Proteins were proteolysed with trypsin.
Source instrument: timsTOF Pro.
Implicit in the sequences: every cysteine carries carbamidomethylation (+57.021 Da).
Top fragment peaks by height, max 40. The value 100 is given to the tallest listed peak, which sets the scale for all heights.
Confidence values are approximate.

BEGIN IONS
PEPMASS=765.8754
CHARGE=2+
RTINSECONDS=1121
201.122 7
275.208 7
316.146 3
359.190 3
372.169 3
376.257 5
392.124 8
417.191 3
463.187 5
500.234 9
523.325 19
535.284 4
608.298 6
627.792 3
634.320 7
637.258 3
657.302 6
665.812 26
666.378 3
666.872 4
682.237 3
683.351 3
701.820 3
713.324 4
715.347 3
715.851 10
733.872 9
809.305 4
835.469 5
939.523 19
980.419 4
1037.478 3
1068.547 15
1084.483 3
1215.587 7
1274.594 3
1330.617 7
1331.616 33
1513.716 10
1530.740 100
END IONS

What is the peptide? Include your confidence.
TVDM[Oxidation]ESTEVFTKK
Match confidence: 0.99

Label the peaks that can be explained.
m/z 201.122: b2
m/z 275.208: y2
m/z 316.146: b3
m/z 376.257: y3
m/z 463.187: b4
m/z 523.325: y4
m/z 608.298: y10++
m/z 657.302: y11-NH3++
m/z 665.812: y11++
m/z 683.351: y12-CH4SO++
m/z 715.347: y12++
m/z 733.872: parent-CH4SO++
m/z 835.469: y7-NH3
m/z 939.523: y8
m/z 1068.547: y9
m/z 1215.587: y10
m/z 1330.617: y11
m/z 1530.740: parent